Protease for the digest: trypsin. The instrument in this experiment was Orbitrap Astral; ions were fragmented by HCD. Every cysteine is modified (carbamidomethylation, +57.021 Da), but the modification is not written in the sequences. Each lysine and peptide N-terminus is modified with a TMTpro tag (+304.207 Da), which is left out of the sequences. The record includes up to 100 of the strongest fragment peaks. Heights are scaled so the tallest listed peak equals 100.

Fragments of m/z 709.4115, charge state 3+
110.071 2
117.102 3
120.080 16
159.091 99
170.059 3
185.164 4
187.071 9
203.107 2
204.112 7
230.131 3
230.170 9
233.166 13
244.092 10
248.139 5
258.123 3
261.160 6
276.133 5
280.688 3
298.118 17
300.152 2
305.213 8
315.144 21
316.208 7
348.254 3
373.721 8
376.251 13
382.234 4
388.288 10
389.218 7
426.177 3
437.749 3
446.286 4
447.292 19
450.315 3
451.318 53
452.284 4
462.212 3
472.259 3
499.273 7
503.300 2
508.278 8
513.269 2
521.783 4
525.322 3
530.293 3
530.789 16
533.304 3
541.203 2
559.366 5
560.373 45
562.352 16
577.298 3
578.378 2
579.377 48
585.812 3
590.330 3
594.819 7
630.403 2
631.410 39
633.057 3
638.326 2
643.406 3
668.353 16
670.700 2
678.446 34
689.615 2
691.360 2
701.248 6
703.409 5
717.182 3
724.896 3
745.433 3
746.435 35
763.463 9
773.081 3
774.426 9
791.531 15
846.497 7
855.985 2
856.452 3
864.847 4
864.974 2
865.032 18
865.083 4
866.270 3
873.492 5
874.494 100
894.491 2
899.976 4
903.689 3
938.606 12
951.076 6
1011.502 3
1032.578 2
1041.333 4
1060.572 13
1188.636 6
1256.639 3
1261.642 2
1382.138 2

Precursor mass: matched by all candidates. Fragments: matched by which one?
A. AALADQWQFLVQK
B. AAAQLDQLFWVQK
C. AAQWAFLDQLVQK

Answer: A (AALADQWQFLVQK). Ion matches (b and y): 13 for A, 6 for B and 6 for C.

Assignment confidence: very strong, 99%
What each peak is:
  120.080 imm(F)
  159.091 imm(W)
  187.071 internal-AD
  233.166 internal-FL-CO
  244.092 internal-DQ
  248.139 internal-QF-CO
  261.160 internal-FL
  276.133 internal-QF
  305.213 intact tag
  315.144 internal-QW
  348.254 a1
  376.251 b1
  389.218 internal-QFL
  447.292 b2
  451.318 y1
  462.212 internal-WQF
  525.322 y6-NH3(2+)
  560.373 b3
  562.352 y2-NH3
  579.377 y2
  631.410 b4
  678.446 y3
  703.409 precursor-H2O(3+)
  746.435 b5
  791.531 y4
  846.497 a6
  874.494 b6
  938.606 y5
  1032.578 a7
  1060.572 b7
  1188.636 b8